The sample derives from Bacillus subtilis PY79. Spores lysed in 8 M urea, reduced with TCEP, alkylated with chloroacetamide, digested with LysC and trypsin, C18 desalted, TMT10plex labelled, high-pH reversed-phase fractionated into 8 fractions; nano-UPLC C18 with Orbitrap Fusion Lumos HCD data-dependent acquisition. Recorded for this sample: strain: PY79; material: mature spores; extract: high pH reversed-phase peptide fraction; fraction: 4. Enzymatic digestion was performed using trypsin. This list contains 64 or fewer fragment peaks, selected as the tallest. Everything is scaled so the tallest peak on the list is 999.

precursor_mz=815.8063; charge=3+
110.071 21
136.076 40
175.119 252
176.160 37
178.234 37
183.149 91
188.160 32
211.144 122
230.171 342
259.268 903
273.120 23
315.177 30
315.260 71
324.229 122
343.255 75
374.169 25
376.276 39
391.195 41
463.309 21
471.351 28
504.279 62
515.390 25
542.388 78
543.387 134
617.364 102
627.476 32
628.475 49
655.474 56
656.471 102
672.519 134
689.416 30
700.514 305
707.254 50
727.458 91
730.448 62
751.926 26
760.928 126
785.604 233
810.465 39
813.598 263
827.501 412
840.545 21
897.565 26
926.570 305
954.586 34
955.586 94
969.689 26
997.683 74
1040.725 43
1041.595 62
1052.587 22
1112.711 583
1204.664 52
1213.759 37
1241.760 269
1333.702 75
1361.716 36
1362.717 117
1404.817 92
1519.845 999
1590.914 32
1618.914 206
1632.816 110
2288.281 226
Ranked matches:
- (tmt)-LK(tmt)LPSDEYDVPLLITDR	very high
Modified residues: a TMT 6/10/11-plex tag on the N-terminus and a TMT 6/10/11-plex tag on K2; Molecular formula: C106[13C]8H187N23[15N]2O33; Precursor mass error: +1.6 ppm; Cleavages seen: 14 of 16; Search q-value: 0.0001; Protein: Laccase (cotA, P07788); Residues: 182-198; Protein's organism: Bacillus subtilis; Precursor neutral mass: 2444.397 Da
Assignments:
110.071 21 unknown
136.076 40 immonium Y
175.119 252 y1+
176.160 37 unknown
178.234 37 unknown
183.149 91 int. LP-CO
188.160 32 unknown
211.144 122 int. LP
230.171 342 intact tag
259.268 903 unknown
273.120 23 y2-NH3+
315.177 30 unknown
315.260 71 a1+
324.229 122 int. PLL
343.255 75 b1+
374.169 25 y3-NH3+
376.276 39 unknown
391.195 41 y3+
463.309 21 unknown
471.351 28 int. K(tmt)L
504.279 62 y4+
515.390 25 unknown
542.388 78 unknown
543.387 134 unknown
617.364 102 y5+
627.476 32 unknown
628.475 49 unknown
655.474 56 unknown
656.471 102 unknown
672.519 134 a2+
689.416 30 unknown
700.514 305 b2+
707.254 50 int. PSDEYD
727.458 91 unknown
730.448 62 y6+
751.926 26 unknown
760.928 126 unknown
785.604 233 a3+
810.465 39 unknown
813.598 263 b3+
827.501 412 y7+
840.545 21 unknown
897.565 26 unknown
926.570 305 y8+
954.586 34 unknown
955.586 94 unknown
969.689 26 a5+
997.683 74 b5+
1040.725 43 unknown
1041.595 62 y9+
1052.587 22 unknown
1112.711 583 b6+
1204.664 52 y10+
1213.759 37 a7+
1241.760 269 b7+
1333.702 75 y11+
1361.716 36 unknown
1362.717 117 unknown
1404.817 92 b8+
1519.845 999 b9+
1590.914 32 a10+
1618.914 206 b10+
1632.816 110 y14+
2288.281 226 unknown